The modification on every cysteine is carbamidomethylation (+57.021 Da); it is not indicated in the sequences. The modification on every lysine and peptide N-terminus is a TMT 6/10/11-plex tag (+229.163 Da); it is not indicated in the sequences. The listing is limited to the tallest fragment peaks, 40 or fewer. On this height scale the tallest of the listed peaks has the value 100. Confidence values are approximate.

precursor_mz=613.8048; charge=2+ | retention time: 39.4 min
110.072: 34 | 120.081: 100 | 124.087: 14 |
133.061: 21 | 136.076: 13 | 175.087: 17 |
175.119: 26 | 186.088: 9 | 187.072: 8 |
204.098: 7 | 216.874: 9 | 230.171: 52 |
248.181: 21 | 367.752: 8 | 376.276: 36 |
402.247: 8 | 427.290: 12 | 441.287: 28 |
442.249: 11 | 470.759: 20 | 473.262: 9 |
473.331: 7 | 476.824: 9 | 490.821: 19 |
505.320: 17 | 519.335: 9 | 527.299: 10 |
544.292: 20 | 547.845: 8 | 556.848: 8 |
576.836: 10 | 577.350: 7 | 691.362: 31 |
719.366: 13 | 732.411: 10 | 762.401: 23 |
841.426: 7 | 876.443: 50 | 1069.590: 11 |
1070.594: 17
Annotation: y1 133.06, y2 204.10, b3 544.29, b4 691.36, b5 762.40, b6 876.44, y2-H2O 186.09, y2-NH3 187.07, immonium F 120.08, cleaved tag 230.17
Best match: QDAFANFAN
Probability correct: 99%
Modifications: only the fixed ones; Chemical formula: C52[13C]4H80N13[15N]O17; Mass error: +1.6 ppm; Bond coverage: 6 of 8; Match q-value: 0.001; Observed mass: 1225.595 Da; Peptide ends: one end was not made by the enzyme; Residues the ladder does not order: Q1-A3

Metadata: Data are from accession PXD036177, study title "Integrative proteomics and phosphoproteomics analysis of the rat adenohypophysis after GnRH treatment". Taxon: Rattus norvegicus. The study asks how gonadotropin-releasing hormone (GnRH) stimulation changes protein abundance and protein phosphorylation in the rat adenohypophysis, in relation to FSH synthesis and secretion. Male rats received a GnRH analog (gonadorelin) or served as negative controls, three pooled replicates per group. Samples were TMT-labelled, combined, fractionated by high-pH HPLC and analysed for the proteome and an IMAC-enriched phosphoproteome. Sample conditions: material: adenohypophysis; multiplexed conditions: negative control and GnRH (gonadorelin) treated. Peptides were produced with trypsin as the protease. MS/MS on Q Exactive HF, fragmentation by HCD.